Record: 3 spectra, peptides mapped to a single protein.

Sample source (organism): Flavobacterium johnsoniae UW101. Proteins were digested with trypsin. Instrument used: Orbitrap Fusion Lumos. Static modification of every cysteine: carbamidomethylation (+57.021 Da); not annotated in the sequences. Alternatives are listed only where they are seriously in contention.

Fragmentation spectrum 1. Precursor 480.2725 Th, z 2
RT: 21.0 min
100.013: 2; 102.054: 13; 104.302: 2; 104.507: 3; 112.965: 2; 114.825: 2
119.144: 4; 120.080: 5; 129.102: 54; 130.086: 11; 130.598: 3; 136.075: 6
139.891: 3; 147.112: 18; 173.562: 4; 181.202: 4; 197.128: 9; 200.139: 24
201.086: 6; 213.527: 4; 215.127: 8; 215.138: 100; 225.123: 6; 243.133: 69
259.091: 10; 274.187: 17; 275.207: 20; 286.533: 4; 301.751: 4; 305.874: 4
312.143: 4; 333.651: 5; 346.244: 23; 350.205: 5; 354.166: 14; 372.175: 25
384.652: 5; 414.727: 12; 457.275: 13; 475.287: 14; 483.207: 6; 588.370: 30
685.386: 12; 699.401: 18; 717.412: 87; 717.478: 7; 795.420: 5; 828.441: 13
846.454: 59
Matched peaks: 147.112 -> y1, 275.207 -> y2, 346.244 -> y3, 475.287 -> y4, 588.370 -> y5, 717.412 -> y6, 846.454 -> y7, 243.133 -> b2, 372.175 -> b3, 129.102 -> y1-H2O, 130.086 -> y1-NH3, 457.275 -> y4-H2O, 699.401 -> y6-H2O, 350.205 -> y6-H2O^2, 828.441 -> y7-H2O, 414.727 -> y7-H2O^2, 225.123 -> b2-H2O, 354.166 -> b3-H2O, 795.420 -> b7-H2O, 215.138 -> a2, 200.139 -> internal-AK, 201.086 -> internal-EA, 259.091 -> internal-EE, 102.054 -> imm E
Best match: LEELEAKK, probability 99%

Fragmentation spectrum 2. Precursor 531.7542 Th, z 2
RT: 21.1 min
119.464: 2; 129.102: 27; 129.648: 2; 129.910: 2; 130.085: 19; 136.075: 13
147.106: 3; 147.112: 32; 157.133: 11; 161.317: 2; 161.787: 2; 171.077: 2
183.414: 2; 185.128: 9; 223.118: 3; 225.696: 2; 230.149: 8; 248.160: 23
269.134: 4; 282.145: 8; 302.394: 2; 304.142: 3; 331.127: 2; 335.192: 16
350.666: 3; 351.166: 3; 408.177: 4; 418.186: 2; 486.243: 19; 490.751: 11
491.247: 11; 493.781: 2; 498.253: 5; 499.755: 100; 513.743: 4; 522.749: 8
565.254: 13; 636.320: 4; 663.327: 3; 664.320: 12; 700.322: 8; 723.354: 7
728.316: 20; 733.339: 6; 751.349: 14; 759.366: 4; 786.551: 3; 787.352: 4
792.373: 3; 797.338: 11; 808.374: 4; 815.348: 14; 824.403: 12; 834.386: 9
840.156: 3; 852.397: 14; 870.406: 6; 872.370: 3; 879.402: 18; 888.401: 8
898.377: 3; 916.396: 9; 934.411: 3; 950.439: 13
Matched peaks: 147.112 -> y1, 248.160 -> y2, 335.192 -> y3, 498.253 -> y4, 759.366 -> y6, 304.142 -> b2, 418.186 -> b3, 565.254 -> b4, 728.316 -> b5, 815.348 -> b6, 408.177 -> b6^2, 916.396 -> b7, 129.102 -> y1-H2O, 130.085 -> y1-NH3, 230.149 -> y2-H2O, 664.320 -> b5-CH4SO, 751.349 -> b6-CH4SO, 797.338 -> b6-H2O, 852.397 -> b7-CH4SO, 898.377 -> b7-H2O, 700.322 -> a5, 787.352 -> a6, 888.401 -> a7, 499.755 -> precursor-CH4SO^2, 522.749 -> precursor-H2O^2, 136.075 -> imm Y
Best match: M(ox)RNFYSTK, probability 99%
Probably mixed in: IASENSSIDK, 2+, precursor 532.27. Ions: 185.128 -> b2, 663.327 -> y6, 792.373 -> y7, 879.402 -> y8, 950.439 -> y9

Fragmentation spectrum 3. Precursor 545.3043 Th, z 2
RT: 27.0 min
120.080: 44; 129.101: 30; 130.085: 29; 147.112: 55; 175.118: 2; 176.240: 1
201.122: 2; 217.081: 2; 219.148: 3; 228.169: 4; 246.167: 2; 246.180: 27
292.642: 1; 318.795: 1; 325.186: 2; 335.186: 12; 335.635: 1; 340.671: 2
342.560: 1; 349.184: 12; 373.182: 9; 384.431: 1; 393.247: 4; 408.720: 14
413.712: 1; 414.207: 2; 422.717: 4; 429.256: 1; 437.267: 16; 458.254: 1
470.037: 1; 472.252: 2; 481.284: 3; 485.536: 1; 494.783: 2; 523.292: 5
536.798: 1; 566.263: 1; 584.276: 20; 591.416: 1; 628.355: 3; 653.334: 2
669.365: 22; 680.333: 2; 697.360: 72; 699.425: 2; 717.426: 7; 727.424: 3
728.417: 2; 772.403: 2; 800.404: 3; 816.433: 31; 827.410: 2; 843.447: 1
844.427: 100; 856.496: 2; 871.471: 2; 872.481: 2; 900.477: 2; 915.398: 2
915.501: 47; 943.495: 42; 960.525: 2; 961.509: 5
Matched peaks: 147.112 -> y1, 246.180 -> y2, 393.247 -> y3, 717.426 -> y6, 437.267 -> y7^2, 494.783 -> y8^2, 217.081 -> b2, 373.182 -> b3, 584.276 -> b5, 292.642 -> b5^2, 697.360 -> b6, 349.184 -> b6^2, 844.427 -> b7, 422.717 -> b7^2, 943.495 -> b8, 472.252 -> b8^2, 129.101 -> y1-H2O, 130.085 -> y1-NH3, 228.169 -> y2-H2O, 856.496 -> y7-NH3, 566.263 -> b5-H2O, 680.333 -> b6-NH3, 340.671 -> b6-NH3^2, 413.712 -> b7-H2O^2, 414.207 -> b7-NH3^2, 669.365 -> a6, 816.433 -> a7, 915.501 -> a8, 325.186 -> internal-PNL, 481.284 -> internal-RPNL, 120.080 -> imm F
Best match: TDRPNLFVK, probability 99%

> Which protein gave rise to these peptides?
Uncharacterized protein (Fjoh_0504, A5FMM2).

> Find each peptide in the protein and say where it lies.
MRNFYSTK (46-53), LEELEAKK (429-436), TDRPNLFVK (513-521).

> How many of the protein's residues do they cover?
They account for 25 of the protein's 602 residues (4%).